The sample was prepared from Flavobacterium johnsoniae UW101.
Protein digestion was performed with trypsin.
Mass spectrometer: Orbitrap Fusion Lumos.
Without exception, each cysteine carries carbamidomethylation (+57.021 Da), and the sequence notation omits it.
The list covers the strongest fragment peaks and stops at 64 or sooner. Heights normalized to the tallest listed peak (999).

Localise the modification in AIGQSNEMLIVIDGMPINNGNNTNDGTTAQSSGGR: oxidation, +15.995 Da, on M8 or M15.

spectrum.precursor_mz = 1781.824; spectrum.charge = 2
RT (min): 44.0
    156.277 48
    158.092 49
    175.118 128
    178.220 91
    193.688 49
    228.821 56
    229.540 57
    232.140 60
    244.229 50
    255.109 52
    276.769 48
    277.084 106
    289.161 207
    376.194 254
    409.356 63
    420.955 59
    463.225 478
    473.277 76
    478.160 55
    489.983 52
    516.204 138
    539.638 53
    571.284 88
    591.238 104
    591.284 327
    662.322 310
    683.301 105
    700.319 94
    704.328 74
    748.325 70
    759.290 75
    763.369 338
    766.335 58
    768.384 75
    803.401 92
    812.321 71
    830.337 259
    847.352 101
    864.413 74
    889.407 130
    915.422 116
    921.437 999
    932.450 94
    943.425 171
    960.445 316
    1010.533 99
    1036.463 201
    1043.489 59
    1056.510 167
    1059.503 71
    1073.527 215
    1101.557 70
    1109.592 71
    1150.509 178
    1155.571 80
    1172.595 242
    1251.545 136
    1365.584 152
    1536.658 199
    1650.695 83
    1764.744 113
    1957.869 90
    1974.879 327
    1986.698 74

Site = M8; peptide = AIGQSNEM[Oxidation]LIVIDGMPINNGNNTNDGTTAQSSGGR. b9 at 960.445, b10 at 1073.527 and b11 at 1172.595 can be explained by M8 but not by M15.

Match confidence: near certain, 99%
Assigned peaks:
y1-NH3 158.09
y1 175.12
y2 232.14
int(EM[Oxidation]) 277.08
y3 289.16
y4 376.19
y5 463.23
int(M[Oxidation]LIV) 473.28
int(SNEM[Oxidation]) 478.16
b6 571.28
y6 591.28
y7 662.32
b7-NH3 683.30
b7 700.32
y8 763.37
b8-NH3 830.34
b8 847.35
y9 864.41
y10 921.44
a9 932.45
b9-NH3 943.43
b9 960.45
y11 1036.46
b10-NH3 1056.51
b10 1073.53
y12 1150.51
b11-NH3 1155.57
b11 1172.60
y13 1251.55
y14 1365.58
y16 1536.66
y17 1650.70
y18 1764.74
y20-NH3 1957.87
y20 1974.88